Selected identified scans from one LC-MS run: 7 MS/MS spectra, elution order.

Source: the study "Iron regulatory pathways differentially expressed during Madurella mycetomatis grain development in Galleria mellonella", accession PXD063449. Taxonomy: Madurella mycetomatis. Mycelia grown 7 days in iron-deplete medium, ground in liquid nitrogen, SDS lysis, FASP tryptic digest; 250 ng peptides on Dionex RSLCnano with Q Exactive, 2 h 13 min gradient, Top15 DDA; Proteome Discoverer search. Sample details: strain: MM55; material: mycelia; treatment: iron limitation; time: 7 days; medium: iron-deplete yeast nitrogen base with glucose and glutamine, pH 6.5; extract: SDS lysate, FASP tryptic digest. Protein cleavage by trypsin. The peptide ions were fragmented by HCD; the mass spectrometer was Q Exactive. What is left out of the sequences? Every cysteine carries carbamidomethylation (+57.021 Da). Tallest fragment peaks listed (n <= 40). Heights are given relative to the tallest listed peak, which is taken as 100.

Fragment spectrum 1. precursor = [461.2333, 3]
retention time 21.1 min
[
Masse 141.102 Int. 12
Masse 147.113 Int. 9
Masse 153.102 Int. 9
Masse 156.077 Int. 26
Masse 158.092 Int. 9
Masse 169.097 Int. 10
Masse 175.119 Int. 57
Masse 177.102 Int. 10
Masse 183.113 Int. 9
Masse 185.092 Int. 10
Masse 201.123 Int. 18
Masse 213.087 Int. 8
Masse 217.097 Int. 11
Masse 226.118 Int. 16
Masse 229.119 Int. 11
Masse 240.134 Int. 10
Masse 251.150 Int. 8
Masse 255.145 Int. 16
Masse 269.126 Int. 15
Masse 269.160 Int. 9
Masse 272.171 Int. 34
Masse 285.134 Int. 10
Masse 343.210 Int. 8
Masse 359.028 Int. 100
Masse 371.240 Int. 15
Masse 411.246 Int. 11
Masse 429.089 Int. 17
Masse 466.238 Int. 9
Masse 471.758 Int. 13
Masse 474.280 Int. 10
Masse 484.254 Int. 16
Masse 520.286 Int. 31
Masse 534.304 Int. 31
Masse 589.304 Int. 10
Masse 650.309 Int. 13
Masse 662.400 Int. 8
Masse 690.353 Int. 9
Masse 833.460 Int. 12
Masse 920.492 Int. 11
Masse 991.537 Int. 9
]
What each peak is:
mz,ion
175.119,y1 +R
272.171,y2 +P
371.240,y3 +V
534.304,y4 +Y
662.400,y5 +K
833.460,y7 +GN
920.492,y8 +S
991.537,y9 +A
158.092,y1-17
255.145,y2-17
Proposed peptide: FNEASGNKYVPR (99%)
Bonds covered: 8 of 11

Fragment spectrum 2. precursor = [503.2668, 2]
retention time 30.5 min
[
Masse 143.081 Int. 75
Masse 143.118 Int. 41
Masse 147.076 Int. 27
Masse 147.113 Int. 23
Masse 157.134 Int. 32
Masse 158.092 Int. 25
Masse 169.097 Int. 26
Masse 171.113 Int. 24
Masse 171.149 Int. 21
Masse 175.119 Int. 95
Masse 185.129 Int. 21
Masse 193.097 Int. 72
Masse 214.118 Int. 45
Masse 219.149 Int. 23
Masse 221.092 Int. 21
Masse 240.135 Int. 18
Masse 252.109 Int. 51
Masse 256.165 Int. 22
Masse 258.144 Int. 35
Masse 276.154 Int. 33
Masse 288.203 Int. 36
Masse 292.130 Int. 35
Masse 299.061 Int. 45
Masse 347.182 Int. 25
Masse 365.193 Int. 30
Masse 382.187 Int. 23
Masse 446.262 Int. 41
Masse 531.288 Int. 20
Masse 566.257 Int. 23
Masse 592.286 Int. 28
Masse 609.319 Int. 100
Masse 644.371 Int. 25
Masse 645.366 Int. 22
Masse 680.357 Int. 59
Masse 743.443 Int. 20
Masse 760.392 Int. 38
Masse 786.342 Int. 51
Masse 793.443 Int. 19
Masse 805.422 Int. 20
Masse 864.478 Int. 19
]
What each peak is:
mz,ion
147.076,y1 +Q
252.109,b2 +HN
365.193,b3 +L
609.319,b5 +PF
347.182,b3-18
592.286,b5-17
Proposed peptide: HNLPFHLQ (90%)
Bonds covered: 4 of 7
Species: Madurella mycetomatis

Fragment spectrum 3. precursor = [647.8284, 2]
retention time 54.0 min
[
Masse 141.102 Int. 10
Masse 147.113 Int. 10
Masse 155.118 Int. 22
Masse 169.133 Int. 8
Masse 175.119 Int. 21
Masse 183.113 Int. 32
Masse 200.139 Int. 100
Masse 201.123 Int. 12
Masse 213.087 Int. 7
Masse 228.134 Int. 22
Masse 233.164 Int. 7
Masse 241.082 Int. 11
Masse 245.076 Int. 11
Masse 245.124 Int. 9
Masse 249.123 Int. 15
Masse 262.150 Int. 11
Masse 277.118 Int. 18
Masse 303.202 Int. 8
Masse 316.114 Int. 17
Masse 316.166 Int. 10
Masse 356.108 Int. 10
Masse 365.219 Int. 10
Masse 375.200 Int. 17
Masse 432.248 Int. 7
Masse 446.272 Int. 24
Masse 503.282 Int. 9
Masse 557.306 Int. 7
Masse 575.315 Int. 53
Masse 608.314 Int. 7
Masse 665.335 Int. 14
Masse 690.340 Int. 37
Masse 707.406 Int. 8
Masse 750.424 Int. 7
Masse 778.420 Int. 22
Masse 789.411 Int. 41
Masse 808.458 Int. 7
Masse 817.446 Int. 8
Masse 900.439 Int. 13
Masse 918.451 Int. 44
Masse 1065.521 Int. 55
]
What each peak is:
mz,ion
175.119,y1 +R
262.150,y2 +S
446.272,y4 +AI
575.315,y5 +E
690.340,y6 +D
789.411,y7 +V
918.451,y8 +E
1065.521,y9 +F
228.134,b2 +NL
375.200,b3 +F
245.124,y2-17
557.306,y5-18
900.439,y8-18
200.139,a2
183.113,internal-IS-18
201.123,internal-IS
245.076,internal-DE
249.123,internal-FE-28
277.118,internal-FE
316.114,internal-DEA
Proposed peptide: NLFEVDEAISR via the M+2 peak (99%)
Bonds covered: 8 of 10
Species: Madurella mycetomatis

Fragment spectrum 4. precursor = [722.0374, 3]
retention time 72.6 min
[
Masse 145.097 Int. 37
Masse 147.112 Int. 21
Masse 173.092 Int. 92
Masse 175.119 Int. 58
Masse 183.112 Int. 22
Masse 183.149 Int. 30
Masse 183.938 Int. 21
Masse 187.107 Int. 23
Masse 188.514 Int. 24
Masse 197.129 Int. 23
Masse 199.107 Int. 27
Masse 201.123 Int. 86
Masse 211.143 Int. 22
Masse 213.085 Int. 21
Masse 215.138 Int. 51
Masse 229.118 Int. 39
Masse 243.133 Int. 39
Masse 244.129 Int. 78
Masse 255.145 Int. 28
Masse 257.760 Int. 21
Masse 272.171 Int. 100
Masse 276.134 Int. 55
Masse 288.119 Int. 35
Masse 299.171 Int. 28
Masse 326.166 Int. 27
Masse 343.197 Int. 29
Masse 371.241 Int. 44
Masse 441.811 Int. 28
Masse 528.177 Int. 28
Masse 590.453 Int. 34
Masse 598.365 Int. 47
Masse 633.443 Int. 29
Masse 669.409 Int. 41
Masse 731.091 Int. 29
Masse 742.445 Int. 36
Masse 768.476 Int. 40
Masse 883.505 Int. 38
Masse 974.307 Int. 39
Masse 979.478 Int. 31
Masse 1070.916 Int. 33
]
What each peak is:
mz,ion
175.119,y1 +R
272.171,y2 +P
371.241,y3 +V
598.365,y5 +NL
669.409,y6 +A
768.476,y7 +V
883.505,y8 +D
173.092,b2 +TA
244.129,b3 +A
343.197,b4 +V
255.145,y2-17
145.097,a2
183.112,internal-LS-18
197.129,internal-VP
201.123,internal-LS
229.118,internal-DL
288.119,internal-TAD
299.171,internal-ANL
Proposed peptide: TAAVYTADLSSAEDVANLVPR via the M+1 peak (99%)
Bonds covered: 10 of 20
Species: Madurella mycetomatis

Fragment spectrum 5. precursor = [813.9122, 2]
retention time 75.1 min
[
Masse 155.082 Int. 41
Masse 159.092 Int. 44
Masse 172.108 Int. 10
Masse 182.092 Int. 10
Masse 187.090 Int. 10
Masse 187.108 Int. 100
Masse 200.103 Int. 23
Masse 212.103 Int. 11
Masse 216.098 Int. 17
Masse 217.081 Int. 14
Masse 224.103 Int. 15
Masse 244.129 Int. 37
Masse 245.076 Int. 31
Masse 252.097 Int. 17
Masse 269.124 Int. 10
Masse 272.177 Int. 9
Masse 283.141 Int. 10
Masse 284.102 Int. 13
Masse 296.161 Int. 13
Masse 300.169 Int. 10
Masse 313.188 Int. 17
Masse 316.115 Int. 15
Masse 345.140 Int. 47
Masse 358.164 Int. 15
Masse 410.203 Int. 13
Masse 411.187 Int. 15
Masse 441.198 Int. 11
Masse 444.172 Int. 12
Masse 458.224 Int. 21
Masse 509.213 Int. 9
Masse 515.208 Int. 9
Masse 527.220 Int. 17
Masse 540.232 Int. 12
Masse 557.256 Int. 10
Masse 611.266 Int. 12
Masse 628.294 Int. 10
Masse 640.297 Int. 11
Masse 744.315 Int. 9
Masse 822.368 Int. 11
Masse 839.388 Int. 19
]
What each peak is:
mz,ion
187.108,y2 +PA
244.129,y3 +G
200.103,b2 +QA
313.188,b3 +I
557.256,b5 +DE
628.294,b6 +A
527.220,y5-17
182.092,b2-18
296.161,b3-17
410.203,b4-18
411.187,b4-17
540.232,b5-17
611.266,b6-17
839.388,b8-18
172.108,a2
155.082,internal-GP
217.081,internal-DE-28
245.076,internal-DE
269.124,internal-NGP
272.177,internal-LW-28
300.169,internal-LW
316.115,internal-DEA
358.164,internal-IDE
444.172,internal-DEAQ
159.092,immonium W
Proposed peptide: QAIDEAQTILWNGPA (90%)
Bonds covered: 6 of 14
Species: Madurella mycetomatis

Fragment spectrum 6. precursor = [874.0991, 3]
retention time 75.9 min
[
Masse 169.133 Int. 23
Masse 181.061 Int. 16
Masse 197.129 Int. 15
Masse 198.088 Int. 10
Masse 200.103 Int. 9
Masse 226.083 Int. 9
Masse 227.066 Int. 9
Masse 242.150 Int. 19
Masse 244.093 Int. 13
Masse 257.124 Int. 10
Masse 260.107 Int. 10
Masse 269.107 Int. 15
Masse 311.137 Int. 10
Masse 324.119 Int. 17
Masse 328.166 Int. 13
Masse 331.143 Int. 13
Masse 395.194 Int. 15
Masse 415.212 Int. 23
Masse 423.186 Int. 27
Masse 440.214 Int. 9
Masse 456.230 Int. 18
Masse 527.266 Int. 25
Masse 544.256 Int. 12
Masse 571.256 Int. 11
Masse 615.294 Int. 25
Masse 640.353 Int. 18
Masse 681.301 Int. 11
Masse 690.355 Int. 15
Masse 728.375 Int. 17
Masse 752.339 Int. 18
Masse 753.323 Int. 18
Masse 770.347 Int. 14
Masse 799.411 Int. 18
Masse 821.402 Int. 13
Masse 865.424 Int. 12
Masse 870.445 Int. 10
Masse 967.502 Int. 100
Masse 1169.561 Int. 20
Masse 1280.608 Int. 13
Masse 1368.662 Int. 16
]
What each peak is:
mz,ion
415.212,y3 +HMK
544.256,y4 +E
615.294,y5 +A
728.375,y6 +L
799.411,y7 +A
870.445,y8 +A
967.502,y9 +P
1169.561,y11 +SD
1368.662,y13 +AQ
244.093,b2 +QD
440.214,b4 +PV
571.256,b5 +M
770.347,b7 +QA
226.083,b2-18
227.066,b2-17
324.119,b3-17
423.186,b4-17
681.301,b6-18
752.339,b7-18
753.323,b7-17
865.424,b8-18
169.133,internal-PV-28
197.129,internal-PV
200.103,internal-QA
242.150,internal-LQ
257.124,internal-QQ
260.107,internal-MQ
269.107,internal-HM
331.143,internal-MQA
456.230,internal-PVMQ
527.266,internal-PVMQA
640.353,internal-PVMQAI
Proposed peptide: QDPVMQAILQQAQSDPAALAEHMK (99%)
Bonds covered: 13 of 23
Species: Madurella mycetomatis

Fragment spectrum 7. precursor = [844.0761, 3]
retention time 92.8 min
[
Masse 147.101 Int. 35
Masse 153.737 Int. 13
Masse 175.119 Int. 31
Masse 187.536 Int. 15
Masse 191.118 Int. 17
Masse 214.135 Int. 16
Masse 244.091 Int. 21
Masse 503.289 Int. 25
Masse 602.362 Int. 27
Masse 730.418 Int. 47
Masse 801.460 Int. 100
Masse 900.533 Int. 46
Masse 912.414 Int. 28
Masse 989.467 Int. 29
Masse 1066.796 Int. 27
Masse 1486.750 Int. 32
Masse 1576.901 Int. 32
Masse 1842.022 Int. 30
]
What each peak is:
mz,ion
175.119,y1 +R
503.289,y4 +QSL
602.362,y5 +V
730.418,y6 +Q
801.460,y7 +A
900.533,y8 +V
191.118,a2
244.091,internal-NE
Proposed peptide: AFTANEDSVSAFFNEVAQVQSLR (90%)
Bonds covered: 6 of 22
Species: Madurella mycetomatis